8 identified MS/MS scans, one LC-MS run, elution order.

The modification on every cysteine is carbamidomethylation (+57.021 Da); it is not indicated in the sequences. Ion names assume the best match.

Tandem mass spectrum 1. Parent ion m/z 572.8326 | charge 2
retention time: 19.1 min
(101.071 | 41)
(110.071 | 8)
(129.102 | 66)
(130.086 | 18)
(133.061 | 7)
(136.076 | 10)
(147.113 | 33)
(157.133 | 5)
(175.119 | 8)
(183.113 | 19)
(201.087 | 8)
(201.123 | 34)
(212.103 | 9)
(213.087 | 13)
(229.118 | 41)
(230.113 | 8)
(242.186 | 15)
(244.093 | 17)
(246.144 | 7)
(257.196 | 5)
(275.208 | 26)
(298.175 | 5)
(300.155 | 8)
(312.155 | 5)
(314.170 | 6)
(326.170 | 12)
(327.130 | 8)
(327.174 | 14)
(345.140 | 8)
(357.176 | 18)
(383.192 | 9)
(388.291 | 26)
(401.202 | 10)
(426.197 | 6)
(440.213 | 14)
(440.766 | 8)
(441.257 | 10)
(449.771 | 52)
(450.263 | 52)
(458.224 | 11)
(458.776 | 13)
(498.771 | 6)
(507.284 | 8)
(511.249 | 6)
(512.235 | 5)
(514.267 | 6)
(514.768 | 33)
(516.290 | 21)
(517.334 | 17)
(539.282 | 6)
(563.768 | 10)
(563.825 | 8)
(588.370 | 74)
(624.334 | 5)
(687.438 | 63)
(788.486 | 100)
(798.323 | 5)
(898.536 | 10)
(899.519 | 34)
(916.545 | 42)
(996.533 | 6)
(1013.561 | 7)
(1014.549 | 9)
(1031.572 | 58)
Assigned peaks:
- y7, 788.486
- y5, 588.370
- y1-H2O, 129.102
- y6, 687.438
- y9, 1031.572
- y8-H2O^2+, 449.771
- y8-NH3^2+, 450.263
- y8, 916.545
- imm. Q, 101.071
- b2, 229.118
- a2, 201.123
- y8-NH3, 899.519
- y1, 147.113
- y3, 388.291
- y2, 275.208
- y9^2+, 516.290
- b3, 357.176
- y1-NH3, 130.086
- y4, 517.334
- DQ internal, 244.093
- LK internal, 242.186
- b4-H2O, 440.213
- y8^2+, 458.776
- b4, 458.224
- y8-H2O, 898.536
- TVAE internal, 401.202
- y9-NH3, 1014.549
- QT-H2O internal, 212.103
- AE internal, 201.087
- VAE internal, 300.155
- QT internal, 230.113
- DQT-H2O internal, 327.130
- parent-H2O^2+, 563.825
- y9-H2O^2+, 507.284
- DQT internal, 345.140
- y9-H2O, 1013.561
- AEL internal, 314.170
- b5-H2O, 539.282
- y2-H2O, 257.196
Proposed peptide: LDQTVAELKK, 99%
Monoisotopic mass: 1143.6499 Da; Precursor error: +0.6 ppm; From protein: Tubulin-specific chaperone cofactor E-like protein (TBCEL, Q5QJ74); Protein's organism: Homo sapiens

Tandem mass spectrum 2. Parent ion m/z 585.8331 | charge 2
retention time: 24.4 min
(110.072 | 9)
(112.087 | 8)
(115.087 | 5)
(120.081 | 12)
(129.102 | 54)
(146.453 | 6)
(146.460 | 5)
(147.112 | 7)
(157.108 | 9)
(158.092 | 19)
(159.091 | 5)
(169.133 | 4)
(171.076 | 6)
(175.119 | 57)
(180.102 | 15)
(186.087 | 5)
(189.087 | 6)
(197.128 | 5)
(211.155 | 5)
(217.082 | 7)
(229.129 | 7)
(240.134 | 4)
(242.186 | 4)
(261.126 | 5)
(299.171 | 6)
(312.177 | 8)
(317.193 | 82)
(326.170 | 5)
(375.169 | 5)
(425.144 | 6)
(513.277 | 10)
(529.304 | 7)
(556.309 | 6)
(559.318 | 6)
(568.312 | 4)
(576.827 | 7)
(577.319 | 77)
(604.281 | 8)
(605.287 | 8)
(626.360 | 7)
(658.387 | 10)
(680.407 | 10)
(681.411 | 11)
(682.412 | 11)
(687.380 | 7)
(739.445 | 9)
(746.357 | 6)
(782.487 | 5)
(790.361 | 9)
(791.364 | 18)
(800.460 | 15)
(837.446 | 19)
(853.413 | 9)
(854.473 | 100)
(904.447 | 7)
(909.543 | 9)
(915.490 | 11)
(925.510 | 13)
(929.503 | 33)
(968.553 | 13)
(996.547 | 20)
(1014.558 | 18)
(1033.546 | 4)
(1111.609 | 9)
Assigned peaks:
- b7, 854.473
- y3, 317.193
- parent-NH3^2+, 577.319
- y1, 175.119
- b9, 996.547
- y1-NH3, 158.092
- b7-NH3, 837.446
- y9, 1014.558
- b8, 925.510
- a9, 968.553
- y8, 915.490
- b4, 513.277
- y6, 658.387
- b6, 739.445
- y1-H2O, 157.108
- imm. R-NH3, 112.087
- y2-NH3, 229.129
- b5, 626.360
- parent-H2O^2+, 576.827
Proposed peptide: RVQELLDAAR, 99%
Monoisotopic mass: 1169.6517 Da; Precursor error: -0.0 ppm; From protein: E3 ubiquitin-protein ligase LRSAM1 (LRSAM1, Q6UWE0); Protein's organism: Homo sapiens

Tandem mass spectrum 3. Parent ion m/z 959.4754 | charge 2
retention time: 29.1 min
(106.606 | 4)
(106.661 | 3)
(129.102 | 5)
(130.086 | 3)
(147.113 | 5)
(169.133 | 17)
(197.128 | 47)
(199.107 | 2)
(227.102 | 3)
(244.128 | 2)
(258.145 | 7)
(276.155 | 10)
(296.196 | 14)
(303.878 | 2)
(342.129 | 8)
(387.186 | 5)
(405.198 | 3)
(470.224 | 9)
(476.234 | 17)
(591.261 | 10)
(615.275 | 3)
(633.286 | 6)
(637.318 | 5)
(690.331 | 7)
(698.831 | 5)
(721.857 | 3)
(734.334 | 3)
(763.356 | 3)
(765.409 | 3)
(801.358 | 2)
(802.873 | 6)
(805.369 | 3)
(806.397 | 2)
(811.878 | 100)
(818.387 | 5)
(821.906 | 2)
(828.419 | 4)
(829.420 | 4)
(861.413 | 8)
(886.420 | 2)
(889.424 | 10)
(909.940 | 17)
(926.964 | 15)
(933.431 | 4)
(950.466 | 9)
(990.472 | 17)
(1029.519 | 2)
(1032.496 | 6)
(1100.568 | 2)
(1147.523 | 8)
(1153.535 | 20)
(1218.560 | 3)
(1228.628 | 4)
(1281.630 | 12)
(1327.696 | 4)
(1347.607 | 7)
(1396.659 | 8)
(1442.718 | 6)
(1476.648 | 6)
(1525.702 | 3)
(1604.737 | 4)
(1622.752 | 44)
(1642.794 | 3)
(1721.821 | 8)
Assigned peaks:
- y14^2+, 811.878
- b2, 197.128
- y14, 1622.752
- y10, 1153.535
- y4, 476.234
- y9, 990.472
- y16^2+, 909.940
- a2, 169.133
- b3, 296.196
- y11, 1281.630
- y2, 276.155
- y5, 591.261
- y8, 889.424
- parent-H2O^2+, 950.466
- PEDK internal, 470.224
- y15^2+, 861.413
- y15, 1721.821
- PED internal, 342.129
- y12, 1396.659
- y2-H2O, 258.145
- y6, 690.331
- PEDKY internal, 633.286
- y14-H2O^2+, 802.873
- b13, 1442.718
- y1-H2O, 129.102
- y1, 147.113
- y12^2+, 698.831
- y7, 818.387
- b6, 637.318
- y3-H2O, 387.186
- y14-H2O, 1604.737
- b12, 1327.696
- b11, 1228.628
- y3, 405.198
- PE internal, 227.102
- y13, 1525.702
- b15, 1642.794
- y13^2+, 763.356
- b7, 765.409
- PEDKYT internal, 734.334
- y1-NH3, 130.086
- b13^2+, 721.857
- b10, 1100.568
- b15^2+, 821.906
- b9, 1029.519
- PE-CO internal, 199.107
- y7-NH3, 801.358
- b16^2+, 886.420
- DK internal, 244.128
Proposed peptide: VPVPEDKYTAQVDAEEK, 99%
Monoisotopic mass: 1916.9367 Da; Precursor error: -0.3 ppm; From protein: ATP synthase peripheral stalk subunit d, mitochondrial (ATP5PD, O75947); Protein's organism: Homo sapiens

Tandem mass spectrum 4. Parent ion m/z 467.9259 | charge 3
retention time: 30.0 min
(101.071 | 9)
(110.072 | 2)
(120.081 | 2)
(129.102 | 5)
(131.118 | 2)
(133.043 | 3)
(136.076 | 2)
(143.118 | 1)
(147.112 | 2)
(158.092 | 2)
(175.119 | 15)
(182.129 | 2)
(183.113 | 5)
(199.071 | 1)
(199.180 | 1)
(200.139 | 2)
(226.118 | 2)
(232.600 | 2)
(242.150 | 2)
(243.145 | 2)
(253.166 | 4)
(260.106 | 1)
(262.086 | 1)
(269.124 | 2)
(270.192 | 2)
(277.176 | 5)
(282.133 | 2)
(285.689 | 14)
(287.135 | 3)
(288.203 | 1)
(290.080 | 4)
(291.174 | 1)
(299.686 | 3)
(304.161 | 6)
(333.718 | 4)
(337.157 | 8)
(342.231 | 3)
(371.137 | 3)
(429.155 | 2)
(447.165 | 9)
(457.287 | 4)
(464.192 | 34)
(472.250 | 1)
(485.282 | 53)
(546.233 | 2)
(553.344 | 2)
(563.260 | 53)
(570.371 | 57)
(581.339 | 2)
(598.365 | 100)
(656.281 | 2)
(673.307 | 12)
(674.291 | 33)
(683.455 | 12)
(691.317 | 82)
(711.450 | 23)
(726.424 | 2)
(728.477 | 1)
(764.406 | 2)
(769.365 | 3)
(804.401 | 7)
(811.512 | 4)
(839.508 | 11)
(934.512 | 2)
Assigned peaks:
- b5, 598.365
- y5, 691.317
- a5, 570.371
- b4, 485.282
- y4, 563.260
- y3, 464.192
- y5-NH3, 674.291
- b6, 711.450
- y1, 175.119
- a6, 683.455
- y5-H2O, 673.307
- b7, 839.508
- y3-NH3, 447.165
- imm. Q, 101.071
- y5-H2O^2+, 337.157
- y6, 804.401
- y2, 304.161
- CE internal, 290.080
- a7, 811.512
- a4, 457.287
- b2-NH3, 253.166
- imm. C(cam), 133.043
- y2-NH3, 287.135
- b5^2+, 299.686
- LQ internal, 242.150
- y1-NH3, 158.092
- y3^2+, 232.600
- y4^2+, 282.133
- y4-NH3, 546.233
- b2, 270.192
- b5-NH3, 581.339
- b4^2+, 243.145
- CE-CO internal, 262.086
- VC internal, 260.106
- b5-NH3^2+, 291.174
Proposed peptide: IRTNLLQVCER, 99%
Monoisotopic mass: 1400.7558 Da; Precursor error: +0.0 ppm; From protein: Vinculin (VCL, P18206); Protein's organism: Homo sapiens

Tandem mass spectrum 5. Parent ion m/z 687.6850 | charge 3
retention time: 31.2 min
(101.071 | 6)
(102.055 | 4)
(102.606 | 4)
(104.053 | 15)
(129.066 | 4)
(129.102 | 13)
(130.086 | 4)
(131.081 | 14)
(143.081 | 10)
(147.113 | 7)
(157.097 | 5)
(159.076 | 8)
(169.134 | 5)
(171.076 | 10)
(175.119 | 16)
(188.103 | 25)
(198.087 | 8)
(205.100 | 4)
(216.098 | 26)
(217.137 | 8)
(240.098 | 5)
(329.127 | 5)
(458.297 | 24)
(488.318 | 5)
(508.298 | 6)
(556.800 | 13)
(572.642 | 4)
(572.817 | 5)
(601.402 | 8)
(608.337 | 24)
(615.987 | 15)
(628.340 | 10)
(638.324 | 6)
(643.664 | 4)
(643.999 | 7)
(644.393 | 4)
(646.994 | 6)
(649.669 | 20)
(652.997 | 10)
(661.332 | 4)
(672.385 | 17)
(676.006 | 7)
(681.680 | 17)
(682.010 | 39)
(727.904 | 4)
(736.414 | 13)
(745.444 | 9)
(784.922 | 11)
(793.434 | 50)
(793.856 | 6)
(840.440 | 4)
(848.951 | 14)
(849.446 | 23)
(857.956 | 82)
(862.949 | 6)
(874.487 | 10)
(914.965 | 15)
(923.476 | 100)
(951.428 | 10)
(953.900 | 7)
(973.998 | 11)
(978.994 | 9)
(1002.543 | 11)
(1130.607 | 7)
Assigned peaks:
- y15^2+, 923.476
- y14^2+, 857.956
- y13^2+, 793.434
- parent-NH3^3+, 682.010
- b2, 216.098
- a2, 188.103
- y10^2+, 608.337
- y14-NH3^2+, 849.446
- y16^3+, 649.669
- parent-H2O^3+, 681.680
- y11^2+, 672.385
- y1, 175.119
- y15^3+, 615.987
- y15-NH3^2+, 914.965
- imm. M, 104.053
- y14-H2O^2+, 848.951
- y12^2+, 736.414
- y16^2+, 973.998
- y13-NH3^2+, 784.922
- b2-H2O, 198.087
- y5, 601.402
- y8^2+, 508.298
- imm. Q, 101.071
- y9^2+, 572.817
- b3-H2O, 329.127
- y4, 488.318
- y12-NH3^2+, 727.904
- imm. E, 102.055
Proposed peptide: NTMENQKAEREELSLLR, 99%
Monoisotopic mass: 2060.0321 Da; Precursor error: +0.5 ppm; From protein: Coiled-coil domain-containing protein 141 (CCDC141, Q6ZP82); Protein's organism: Homo sapiens
Likely interfering peptide: IMQQETSVPTLK (2+), giving y1 147.113, y4 458.297, y6 644.393, y7 745.444, y8 874.487, y9 1002.543, y10 1130.607

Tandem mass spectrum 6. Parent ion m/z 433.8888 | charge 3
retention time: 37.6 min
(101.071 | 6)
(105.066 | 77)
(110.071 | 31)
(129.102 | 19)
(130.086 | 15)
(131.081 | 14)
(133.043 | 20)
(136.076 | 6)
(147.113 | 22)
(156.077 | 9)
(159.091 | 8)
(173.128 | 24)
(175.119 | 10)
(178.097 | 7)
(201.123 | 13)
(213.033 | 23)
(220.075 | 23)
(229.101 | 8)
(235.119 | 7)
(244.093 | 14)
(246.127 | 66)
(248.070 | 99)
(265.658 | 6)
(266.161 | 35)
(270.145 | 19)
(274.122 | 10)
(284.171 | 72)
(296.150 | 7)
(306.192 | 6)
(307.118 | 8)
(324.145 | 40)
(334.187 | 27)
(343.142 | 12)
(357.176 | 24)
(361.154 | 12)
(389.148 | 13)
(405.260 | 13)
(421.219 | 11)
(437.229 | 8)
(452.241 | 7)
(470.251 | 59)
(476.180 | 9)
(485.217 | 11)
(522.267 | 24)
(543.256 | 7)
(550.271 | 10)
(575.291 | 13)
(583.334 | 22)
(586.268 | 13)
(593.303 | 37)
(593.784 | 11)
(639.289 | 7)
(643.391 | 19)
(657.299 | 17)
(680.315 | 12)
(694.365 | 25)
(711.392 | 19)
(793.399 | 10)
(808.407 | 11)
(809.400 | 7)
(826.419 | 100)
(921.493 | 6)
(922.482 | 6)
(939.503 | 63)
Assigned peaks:
- y6, 826.419
- SC internal, 248.070
- y2, 284.171
- CI-CO internal, 246.127
- y7, 939.503
- y3, 470.251
- WH internal, 324.145
- y2-H2O, 266.161
- imm. H, 110.071
- y5-NH3, 694.365
- IDQ internal, 357.176
- a2, 173.128
- SC-CO internal, 220.075
- y1, 147.113
- y4, 583.334
- imm. C(cam), 133.043
- y5, 711.392
- y1-H2O, 129.102
- y1-NH3, 130.086
- DQ internal, 244.093
- b2, 201.123
- CID internal, 389.148
- b3-H2O, 343.142
- b3, 361.154
- y9^2+, 593.784
- y6-H2O, 808.407
- y8^2+, 550.271
- CI internal, 274.122
- SCID internal, 476.180
- IWH internal, 437.229
- imm. W, 159.091
- y6-NH3, 809.400
- y3-H2O, 452.241
- WH-CO internal, 296.150
- DQIW internal, 543.256
- y7-NH3, 922.482
- y7-H2O, 921.493
- imm. Q, 101.071
Proposed peptide: ISCIDQIWHK, 99%
Monoisotopic mass: 1298.6441 Da; Precursor error: +0.3 ppm; From protein: Nebulin-related-anchoring protein (NRAP, Q86VF7); Protein's organism: Homo sapiens

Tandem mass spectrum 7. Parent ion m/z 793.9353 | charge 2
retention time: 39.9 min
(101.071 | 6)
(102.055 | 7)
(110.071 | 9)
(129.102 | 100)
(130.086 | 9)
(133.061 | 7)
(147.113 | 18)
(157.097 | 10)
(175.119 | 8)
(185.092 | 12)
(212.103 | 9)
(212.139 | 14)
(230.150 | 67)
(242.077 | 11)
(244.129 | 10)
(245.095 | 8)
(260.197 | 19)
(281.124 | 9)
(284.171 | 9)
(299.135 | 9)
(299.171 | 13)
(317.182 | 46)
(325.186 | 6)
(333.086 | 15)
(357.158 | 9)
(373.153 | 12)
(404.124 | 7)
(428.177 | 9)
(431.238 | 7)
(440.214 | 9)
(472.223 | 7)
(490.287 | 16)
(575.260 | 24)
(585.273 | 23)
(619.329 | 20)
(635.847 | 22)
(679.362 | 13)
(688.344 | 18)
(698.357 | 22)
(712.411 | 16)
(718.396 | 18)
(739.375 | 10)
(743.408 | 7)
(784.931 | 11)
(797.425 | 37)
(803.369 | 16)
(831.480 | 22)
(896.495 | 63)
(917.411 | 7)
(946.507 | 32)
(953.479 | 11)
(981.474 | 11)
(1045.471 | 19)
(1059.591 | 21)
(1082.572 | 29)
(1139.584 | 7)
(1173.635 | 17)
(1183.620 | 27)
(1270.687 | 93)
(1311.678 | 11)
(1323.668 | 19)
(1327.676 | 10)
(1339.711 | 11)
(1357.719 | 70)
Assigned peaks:
- y1-H2O, 129.102
- y11, 1270.687
- y12, 1357.719
- b2, 230.150
- b3, 317.182
- y8, 946.507
- y11^2+, 635.847
- y7, 831.480
- y9, 1059.591
- y5, 619.329
- y2, 260.197
- y6, 718.396
- y1, 147.113
- y10, 1173.635
- y4, 490.287
- b2-H2O, 212.139
- b3-H2O, 299.171
- y12^2+, 679.362
- SP internal, 185.092
- y12-H2O, 1339.711
- parent-H2O^2+, 784.931
- b12, 1327.676
- SP-CO internal, 157.097
- SPN-H2O internal, 281.124
- y1-NH3, 130.086
- PN internal, 212.103
- SPN internal, 299.135
- PNLD internal, 440.214
- imm. E, 102.055
- y13^2+, 743.408
- PNL internal, 325.186
Proposed peptide: TKSPNLDLVETEIK, 99%
Monoisotopic mass: 1585.8563 Da; Precursor error: -0.2 ppm; From protein: Rab3 GTPase-activating protein non-catalytic subunit (RAB3GAP2, Q9H2M9); Protein's organism: Homo sapiens

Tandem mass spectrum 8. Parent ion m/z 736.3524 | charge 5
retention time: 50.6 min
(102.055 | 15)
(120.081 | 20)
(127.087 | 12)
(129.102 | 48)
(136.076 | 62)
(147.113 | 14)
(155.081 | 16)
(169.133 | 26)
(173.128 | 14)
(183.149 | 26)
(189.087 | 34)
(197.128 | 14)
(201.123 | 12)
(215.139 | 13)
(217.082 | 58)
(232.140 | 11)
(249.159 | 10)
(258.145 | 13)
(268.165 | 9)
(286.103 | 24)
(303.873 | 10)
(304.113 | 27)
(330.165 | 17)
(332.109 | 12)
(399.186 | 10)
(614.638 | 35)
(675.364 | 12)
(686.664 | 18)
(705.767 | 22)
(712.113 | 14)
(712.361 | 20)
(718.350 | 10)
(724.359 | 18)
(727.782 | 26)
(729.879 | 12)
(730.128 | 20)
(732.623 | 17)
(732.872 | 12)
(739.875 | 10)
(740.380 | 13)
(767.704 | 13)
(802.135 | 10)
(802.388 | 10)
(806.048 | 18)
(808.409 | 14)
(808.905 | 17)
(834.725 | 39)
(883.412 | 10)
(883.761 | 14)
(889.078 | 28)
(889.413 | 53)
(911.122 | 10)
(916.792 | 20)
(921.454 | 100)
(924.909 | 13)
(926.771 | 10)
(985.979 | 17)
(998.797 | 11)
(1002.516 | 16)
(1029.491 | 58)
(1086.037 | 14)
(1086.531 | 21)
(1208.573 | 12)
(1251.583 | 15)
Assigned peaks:
- y16^2+, 921.454
- imm. Y, 136.076
- b2, 217.082
- y18^2+, 1029.491
- y23^3+ iso1, 889.413
- y22^3+, 834.725
- y16^3+, 614.638
- a2, 189.087
- y23^3+, 889.078
- b3, 304.113
- PV-CO internal, 169.133
- b3-H2O, 286.103
- y19^2+ iso1, 1086.531
- y18^3+, 686.664
- y19^3+, 724.359
- y17^2+, 985.979
- y14^2+ iso1, 808.905
- ESL internal, 330.165
- GP internal, 155.081
- imm. E, 102.055
- y22^2+, 1251.583
- y14^2+, 808.409
- y19^2+, 1086.037
- SL-CO internal, 173.128
- PV internal, 197.128
- y13^2+ iso1, 740.380
- SLG internal, 258.145
- SL internal, 201.123
- SDE internal, 332.109
- GP-CO internal, 127.087
- y26^3+, 998.797
- y2, 232.140
- y24^3+, 926.771
- b4-H2O, 399.186
- y13^2+, 739.875
- LGP internal, 268.165
Proposed peptide: SESLGPISELYSDELSEPEHEAARPVYPPHEGR, 90%
Monoisotopic mass: 3676.7281 Da; Precursor error: -0.7 ppm; From protein: Caveolae-associated protein 4 (CAVIN4, Q5BKX8); Protein's organism: Homo sapiens

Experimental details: Material from Homo sapiens was analysed. Recorded for this sample: material: right atrium biopsy; clinical group: mitral valve regurgitation; fraction: 1. Digestion was done with trypsin. MS/MS on Q Exactive, fragmentation by HCD.